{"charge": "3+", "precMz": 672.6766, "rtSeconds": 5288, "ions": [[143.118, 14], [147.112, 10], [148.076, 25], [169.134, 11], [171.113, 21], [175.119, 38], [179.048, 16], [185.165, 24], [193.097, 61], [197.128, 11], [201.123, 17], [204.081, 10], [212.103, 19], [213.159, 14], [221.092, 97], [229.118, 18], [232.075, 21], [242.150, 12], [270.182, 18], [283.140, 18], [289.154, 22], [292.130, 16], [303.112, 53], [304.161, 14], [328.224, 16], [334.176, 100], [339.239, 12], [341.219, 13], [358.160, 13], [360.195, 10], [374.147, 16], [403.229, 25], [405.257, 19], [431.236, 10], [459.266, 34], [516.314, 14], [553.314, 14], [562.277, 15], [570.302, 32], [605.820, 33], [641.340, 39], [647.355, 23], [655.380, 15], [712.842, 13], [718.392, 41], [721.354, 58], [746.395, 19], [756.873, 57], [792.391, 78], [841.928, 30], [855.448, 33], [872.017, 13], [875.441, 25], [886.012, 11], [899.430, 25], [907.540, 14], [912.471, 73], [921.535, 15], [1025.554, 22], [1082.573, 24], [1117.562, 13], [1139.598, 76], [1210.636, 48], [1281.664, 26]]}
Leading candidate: YGLVAAC(+57.02)AAGGLGHAMIVER (confidence 0.99)
Modifications: carbamidomethylation on C7 | Calculated monoisotopic mass: 2015.0081 Da | Precursor error: -0.1 ppm | Cleavages seen: 18 of 19 | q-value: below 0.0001 | Protein match: Trifunctional enzyme subunit beta, mitochondrial (NEMVEDRAFT_v1g120584, A7SJI9) | Organism: Nematostella vectensis | Residues the ladder does not order: Y1-G2
Explained peaks:
143.118  int GL-CO
171.113  int GL
175.119  y1
185.165  int LV-CO
193.097  a2
201.123  int VE-CO
204.081  int AC(+57.02)-CO
213.159  int LV
221.092  b2
229.118  int VE
232.075  int AC(+57.02)
242.150  int VAA
270.182  int GLV
303.112  int AAC(+57.02)
304.161  y2
334.176  b3
341.219  int GLVA
374.147  int AAC(+57.02)A
403.229  y3
516.314  y4
570.302  y11 2+
605.820  y12 2+
641.340  y13 2+
647.355  y5
712.842  y14-NH3 2+
718.392  y6
721.354  y14 2+
756.873  y15 2+
792.391  y16 2+
841.928  y17 2+
855.448  y7
912.471  y8
1025.554  y9
1082.573  y10
1139.598  y11
1210.636  y12
1281.664  y13

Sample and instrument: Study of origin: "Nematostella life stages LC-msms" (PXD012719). The sample derives from Nematostella vectensis. Proteins were proteolysed with trypsin. MS instrument: Q Exactive | fragmentation: HCD.